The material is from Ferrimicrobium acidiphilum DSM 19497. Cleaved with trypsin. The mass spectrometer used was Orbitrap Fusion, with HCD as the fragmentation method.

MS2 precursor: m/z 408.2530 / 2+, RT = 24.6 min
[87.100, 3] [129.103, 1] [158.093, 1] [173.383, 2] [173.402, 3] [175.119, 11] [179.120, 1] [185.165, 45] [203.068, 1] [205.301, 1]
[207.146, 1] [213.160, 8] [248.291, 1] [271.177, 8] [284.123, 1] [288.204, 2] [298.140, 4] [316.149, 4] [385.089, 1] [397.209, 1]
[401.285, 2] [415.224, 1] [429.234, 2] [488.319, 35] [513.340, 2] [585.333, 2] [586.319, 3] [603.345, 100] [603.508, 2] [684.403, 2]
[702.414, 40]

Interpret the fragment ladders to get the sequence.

The precursor appears at m/z 408.2530 with charge 2+; its neutral mass is 814.491 Da.

y ions, from the C-terminus, starting at water plus a proton (19.018):
y1 175.119: +156.101 = R
y2 288.204: +113.085 = L/I
y3 401.285: +113.081 = L/I
y4 488.319: +87.034 = S
y5 603.345: +115.026 = D
y6 702.414: +99.069 = V
How far from the last y ion to MH+? 113.08 = L/I

The match is IVDSIIR (calculated mass 814.491 Da). These steps cannot tell L from I.

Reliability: 99%
Assignments: 158.093 -> y1-17 | 175.119 -> y1 | 185.165 -> a2 | 203.068 -> DS internal | 213.160 -> b2 | 271.177 -> y2-17 | 288.204 -> y2 | 298.140 -> DSI-18 internal | 316.149 -> DSI internal | 397.209 -> b4-18 | 401.285 -> y3 | 429.234 -> DSII internal | 488.319 -> y4 | 585.333 -> y5-18 | 586.319 -> y5-17 | 603.345 -> y5 | 684.403 -> y6-18 | 702.414 -> y6